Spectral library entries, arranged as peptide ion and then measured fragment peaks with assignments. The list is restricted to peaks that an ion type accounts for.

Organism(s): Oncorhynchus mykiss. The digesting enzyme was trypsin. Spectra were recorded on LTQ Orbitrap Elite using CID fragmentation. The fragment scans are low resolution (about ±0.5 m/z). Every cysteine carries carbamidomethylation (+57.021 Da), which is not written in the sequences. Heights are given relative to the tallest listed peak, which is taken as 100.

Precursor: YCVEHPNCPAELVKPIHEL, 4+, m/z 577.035
243.2 : 2% "y2-H2O"
324.1 : 7% "b2"
608.6 : 5% "y5"
609.5 : 2% "y5 isotope"
622.6 : 13% "y16-H2O+++"
661.6 : 100% "y17+++"
671.4 : 2% "b5-H2O"
679.3 : 4% "b11++"
689.4 : 9% "b5"
690.3 : 3% "b5 isotope"
703.6 : 3% "y12++"
715.1 : 34% "y18+++"
736.6 : 3% "y6"
809.3 : 8% "y14++"
942.3 : 2% "y16++"
ID confidence: 99%

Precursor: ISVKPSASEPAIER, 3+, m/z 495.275
201.1 : 3% "b2"
293.2 : 93% "y5++"
385.7 : 5% "b8++"
401.4 : 2% "y7++"
417.4 : 11% "y3"
418.4 : 2% "y3 isotope"
441.4 : 35% "b9-H2O++"
450.3 : 46% "b9++"
488.5 : 11% "y4"
534.5 : 5% "b11++"
585.4 : 100% "y5"
586.4 : 16% "y5 isotope"
592.9 : 3% "y11++"
642.5 : 23% "y12++"
683.5 : 8% "b7"
685.9 : 12% "y13++"
770.5 : 4% "b8"
771.3 : 2% "b8 isotope"
899.6 : 41% "b9"
900.5 : 11% "b9 isotope"
ID confidence: 99%

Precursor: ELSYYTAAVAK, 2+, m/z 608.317
215.3 : 2% "a2"
218.1 : 16% "y2"
225.2 : 2% "b2-H2O"
243.0 : 4% "b2"
312.1 : 5% "b3-H2O"
317.2 : 10% "y3"
330.3 : 1% "b3"
388.3 : 13% "y4"
443.8 : 3% "y8++"
459.4 : 21% "y5"
478.4 : 3% "y9-H2O++"
487.3 : 16% "y9++"
493.1 : 2% "b4"
560.5 : 61% "y6"
599.3 : 31% "p-H2O++"
638.2 : 28% "b5-H2O"
656.3 : 2% "b5"
705.6 : 3% "y7-H2O"
723.5 : 100% "y7"
739.4 : 11% "b6-H2O"
810.4 : 5% "b7-H2O"
881.4 : 16% "b8-H2O"
886.5 : 16% "y8"
973.6 : 36% "y9"
980.5 : 40% "b9-H2O"
998.6 : 5% "b9"
1051.5 : 10% "b10-H2O"
ID confidence: 99%